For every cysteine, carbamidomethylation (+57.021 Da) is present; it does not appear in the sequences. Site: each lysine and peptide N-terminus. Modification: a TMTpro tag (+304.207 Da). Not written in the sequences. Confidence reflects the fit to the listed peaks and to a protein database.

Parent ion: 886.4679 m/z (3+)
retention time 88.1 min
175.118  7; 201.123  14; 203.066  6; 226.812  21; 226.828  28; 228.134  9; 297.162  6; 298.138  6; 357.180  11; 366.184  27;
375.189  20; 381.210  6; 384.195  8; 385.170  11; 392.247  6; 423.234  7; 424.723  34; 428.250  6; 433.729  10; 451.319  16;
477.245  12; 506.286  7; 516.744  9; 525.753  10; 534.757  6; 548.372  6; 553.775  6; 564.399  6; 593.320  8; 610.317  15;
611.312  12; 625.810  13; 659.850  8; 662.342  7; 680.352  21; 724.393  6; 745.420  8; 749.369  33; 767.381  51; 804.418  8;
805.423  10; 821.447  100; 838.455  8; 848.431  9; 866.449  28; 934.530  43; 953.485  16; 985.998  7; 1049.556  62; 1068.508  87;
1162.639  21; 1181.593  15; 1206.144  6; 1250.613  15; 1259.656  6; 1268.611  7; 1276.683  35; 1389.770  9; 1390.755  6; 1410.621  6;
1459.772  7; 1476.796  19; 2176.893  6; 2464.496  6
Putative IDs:
* SGGSSSVSDISLNLDLPLSTTFR (0.99)
Chemical formula: C108[13C]7H190N28[15N]2O41 | Precursor mass error: -2.3 ppm | Matched intensity: 67% | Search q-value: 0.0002 | Order taken from the database: S19-T20, T21-F22
Peak assignments:
175.118  7 y1; 201.123  14 int. IS; 203.066  6 int. SD; 226.812  21 n/a; 226.828  28 n/a; 228.134  9 int. LN; 297.162  6 n/a; 298.138  6 n/a; 357.180  11 n/a; 366.184  27 n/a;
375.189  20 n/a; 381.210  6 n/a; 384.195  8 n/a; 385.170  11 n/a; 392.247  6 b1; 423.234  7 y3; 424.723  34 n/a; 428.250  6 int. ISLN; 433.729  10 n/a; 451.319  16 n/a;
477.245  12 n/a; 506.286  7 b3; 516.744  9 n/a; 525.753  10 n/a; 534.757  6 n/a; 548.372  6 n/a; 553.775  6 n/a; 564.399  6 n/a; 593.320  8 b4; 610.317  15 n/a;
611.312  12 y5; 625.810  13 n/a; 659.850  8 n/a; 662.342  7 b5-H2O; 680.352  21 b5; 724.393  6 y6; 745.420  8 n/a; 749.369  33 b6-H2O; 767.381  51 b6; 804.418  8 y7-NH3;
805.423  10 n/a; 821.447  100 y7; 838.455  8 a7; 848.431  9 b7-H2O; 866.449  28 b7; 934.530  43 y8; 953.485  16 b8; 985.998  7 n/a; 1049.556  62 y9; 1068.508  87 b9;
1162.639  21 y10; 1181.593  15 b10; 1206.144  6 n/a; 1250.613  15 b11-H2O; 1259.656  6 y11-NH3; 1268.611  7 b11; 1276.683  35 y11; 1389.770  9 y12; 1390.755  6 n/a; 1410.621  6 n/a;
1459.772  7 y13-NH3; 1476.796  19 y13; 2176.893  6 n/a; 2464.496  6 n/a

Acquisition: Protein digestion was performed with trypsin. The peptides were measured on Orbitrap Fusion Lumos.